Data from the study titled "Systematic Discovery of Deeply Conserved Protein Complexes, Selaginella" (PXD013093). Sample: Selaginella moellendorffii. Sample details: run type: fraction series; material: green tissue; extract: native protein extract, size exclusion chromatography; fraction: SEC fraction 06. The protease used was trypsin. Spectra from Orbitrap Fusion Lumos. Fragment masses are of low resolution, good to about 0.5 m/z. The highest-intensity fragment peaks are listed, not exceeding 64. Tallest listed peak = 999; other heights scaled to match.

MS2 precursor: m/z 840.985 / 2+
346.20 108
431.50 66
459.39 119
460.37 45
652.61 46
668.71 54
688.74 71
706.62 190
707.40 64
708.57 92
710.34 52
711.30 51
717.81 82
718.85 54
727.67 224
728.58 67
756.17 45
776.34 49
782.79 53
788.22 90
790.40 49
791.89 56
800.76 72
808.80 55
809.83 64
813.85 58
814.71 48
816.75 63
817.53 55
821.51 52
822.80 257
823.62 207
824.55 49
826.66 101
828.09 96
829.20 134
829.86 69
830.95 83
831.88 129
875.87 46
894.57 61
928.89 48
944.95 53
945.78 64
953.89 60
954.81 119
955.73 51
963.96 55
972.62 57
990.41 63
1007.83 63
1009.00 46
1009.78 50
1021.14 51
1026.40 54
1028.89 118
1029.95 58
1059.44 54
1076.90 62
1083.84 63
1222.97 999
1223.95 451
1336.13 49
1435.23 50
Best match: VM(+15.99)VLPGDIIPVDGIVK
Chance of being right: 0.90
Mods: oxidation on M2 | Molecular formula: C77H133N17O22S | Monoisotopic mass: 1679.9532 Da | Bond coverage: 6 of 15 | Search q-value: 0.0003 | Observed mass: 1679.955 Da | Order not shown by the fragments: P5-D7, P10-K16
Peak identities:
| m/z | ion |
|---|---|
| 727.67 | y7 |
| 953.89 | y9 |
| 1222.97 | y12 |
| 1336.13 | y13 |
| 668.71 | y13++ |
| 1435.23 | y14 |
| 791.89 | y15++ |
| 346.20 | b3 |
| 459.39 | b4 |
| 954.81 | b9 |
| 822.80 | y8-H2O |
| 431.50 | a4 |
| 831.88 | p-H2O++ |
| 460.37 | b4 isotope |
| 955.73 | b9 isotope |
| 1223.95 | y12 isotope |